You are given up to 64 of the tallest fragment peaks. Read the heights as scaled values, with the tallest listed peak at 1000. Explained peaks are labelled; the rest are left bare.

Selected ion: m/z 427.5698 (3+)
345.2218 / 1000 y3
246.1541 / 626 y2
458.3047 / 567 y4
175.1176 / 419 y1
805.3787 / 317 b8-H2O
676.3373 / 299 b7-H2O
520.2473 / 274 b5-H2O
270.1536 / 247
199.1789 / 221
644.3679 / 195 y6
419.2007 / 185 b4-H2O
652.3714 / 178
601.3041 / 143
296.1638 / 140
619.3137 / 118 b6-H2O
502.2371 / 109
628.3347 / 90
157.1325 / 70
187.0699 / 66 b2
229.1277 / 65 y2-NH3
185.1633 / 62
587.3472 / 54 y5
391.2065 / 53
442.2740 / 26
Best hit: EGIHTVGELVAR
Confidence: 99%
Alternative assignments: n/a
Modifications: none | Molecular formula: C55H93N17O18 | Precursor error: -0.7 ppm | Bond coverage: 7 of 11 | Precursor neutral mass: 1279.688 Da

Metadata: The proteins were cleaved with trypsin. Tandem mass spectra were obtained on Q Exactive.